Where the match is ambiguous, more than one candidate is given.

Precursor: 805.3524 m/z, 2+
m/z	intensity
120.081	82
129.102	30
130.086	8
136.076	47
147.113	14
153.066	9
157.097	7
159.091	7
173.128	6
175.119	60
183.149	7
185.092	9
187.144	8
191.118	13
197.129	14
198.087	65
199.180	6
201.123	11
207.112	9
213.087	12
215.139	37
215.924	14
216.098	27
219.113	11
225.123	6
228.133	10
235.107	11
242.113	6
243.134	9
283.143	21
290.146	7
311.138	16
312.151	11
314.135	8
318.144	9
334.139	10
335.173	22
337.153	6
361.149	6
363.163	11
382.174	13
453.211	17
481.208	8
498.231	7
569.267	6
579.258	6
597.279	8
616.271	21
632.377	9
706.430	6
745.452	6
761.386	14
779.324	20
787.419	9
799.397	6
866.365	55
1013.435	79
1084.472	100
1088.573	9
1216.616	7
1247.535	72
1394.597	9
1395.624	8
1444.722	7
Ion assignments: 175.119 y1 +R; 290.146 y2 +D; 453.211 y3 +Y; 616.271 y4 +Y; 866.365 y6 +SY; 1013.435 y7 +F; 1084.472 y8 +A; 1247.535 y9 +Y; 1394.597 y10 +F; 216.098 b3 +GSA; 363.163 b4 +F; 198.087 b3-H2O; 579.258 b6-H2O; 335.173 a4; 191.118 int(AF-CO); 207.112 int(YA-CO); 219.113 int(AF); 235.107 int(YA); 283.143 int(FY-CO); 311.138 int(FY); 382.174 int(AFY); 120.081 imm(F); 136.076 imm(Y)
Possible peptides:
#1 GSAFYAFSYYYDR: confident, 99%
Mods: none | Calculated mass: 1608.6885 Da | Mass error: +1.1 ppm | Share of listed intensity explained: 65% | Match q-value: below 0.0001 | Protein: Ectonucleoside triphosphate diphosphohydrolase 5 (Entpd5, Q9WUZ9) | Residues: 322-334 | Taxon: Mus musculus | Order taken from the database: G1-A3, S8-Y9

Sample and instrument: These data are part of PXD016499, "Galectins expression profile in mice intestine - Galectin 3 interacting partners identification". The sample was obtained from Mus musculus. Conditions of this sample: strain: C57BL/6; material: jejunum enterocytes. The protease here was trypsin. Which fragmentation method? HCD.